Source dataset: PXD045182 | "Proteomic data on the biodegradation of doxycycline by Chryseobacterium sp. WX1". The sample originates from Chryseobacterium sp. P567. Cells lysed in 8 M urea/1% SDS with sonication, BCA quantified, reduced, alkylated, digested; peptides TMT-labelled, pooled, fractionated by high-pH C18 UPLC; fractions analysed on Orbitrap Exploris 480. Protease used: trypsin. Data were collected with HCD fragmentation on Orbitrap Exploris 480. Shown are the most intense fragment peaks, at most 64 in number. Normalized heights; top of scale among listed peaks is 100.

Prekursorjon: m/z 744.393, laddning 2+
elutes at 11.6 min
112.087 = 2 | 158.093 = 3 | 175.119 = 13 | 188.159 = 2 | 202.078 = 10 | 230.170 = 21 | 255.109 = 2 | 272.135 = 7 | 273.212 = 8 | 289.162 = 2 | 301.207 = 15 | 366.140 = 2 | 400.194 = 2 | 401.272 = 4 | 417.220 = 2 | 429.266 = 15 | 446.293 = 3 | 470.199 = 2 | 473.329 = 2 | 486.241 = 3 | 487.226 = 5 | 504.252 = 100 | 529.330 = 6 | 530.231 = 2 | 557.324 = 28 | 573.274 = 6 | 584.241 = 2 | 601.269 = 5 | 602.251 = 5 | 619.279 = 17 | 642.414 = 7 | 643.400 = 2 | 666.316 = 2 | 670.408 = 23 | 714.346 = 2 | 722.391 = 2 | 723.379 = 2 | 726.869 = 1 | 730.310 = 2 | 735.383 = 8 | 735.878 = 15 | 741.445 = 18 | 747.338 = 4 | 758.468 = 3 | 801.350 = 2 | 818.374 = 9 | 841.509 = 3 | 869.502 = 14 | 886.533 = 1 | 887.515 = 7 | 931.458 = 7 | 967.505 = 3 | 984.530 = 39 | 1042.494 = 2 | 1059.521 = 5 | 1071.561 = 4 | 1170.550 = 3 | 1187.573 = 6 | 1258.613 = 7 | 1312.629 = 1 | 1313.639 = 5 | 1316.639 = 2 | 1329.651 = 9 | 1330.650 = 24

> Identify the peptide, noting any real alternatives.
1) [+229.1629]-AQQIAQN[+0.9840]SQNR: 99%

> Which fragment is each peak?
* 175.119 = y1
* 289.162 = y2
* 417.220 = y3
* 504.252 = y4
* 619.279 = y5
* 747.338 = y6
* 818.374 = y7
* 931.458 = y8
* 1059.521 = y9
* 1187.573 = y10
* 301.207 = b1
* 429.266 = b2
* 557.324 = b3
* 670.408 = b4
* 741.445 = b5
* 869.502 = b6
* 984.530 = b7
* 1071.561 = b8
* 158.093 = y1-NH3
* 272.135 = y2-NH3
* 400.194 = y3-NH3
* 486.241 = y4-H2O
* 487.226 = y4-NH3
* 601.269 = y5-H2O
* 602.251 = y5-NH3
* 730.310 = y6-NH3
* 801.350 = y7-NH3
* 1042.494 = y9-NH3
* 1170.550 = y10-NH3
* 967.505 = b7-NH3
* 273.212 = a1
* 401.272 = a2
* 529.330 = a3
* 642.414 = a4
* 841.509 = a6
* 735.383 = precursor-H2O++
* 735.878 = precursor-NH3++
* 112.087 = R-NH3 immonium
* 230.170 = cleaved tag

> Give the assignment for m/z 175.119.
m/z 175.119, ion y1, the last residue (R), charge 1+.

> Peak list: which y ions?
y1, y2, y3, y4, y5, y6, y7, y8, y9 and y10.

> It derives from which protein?
DUF4835 family protein (EG352_14040, A0A1Z3W5T3, Chryseobacterium indologenes), residues 166 to 176 (other genes whose proteins hold it: 2).

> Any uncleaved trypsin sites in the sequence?
None were missed.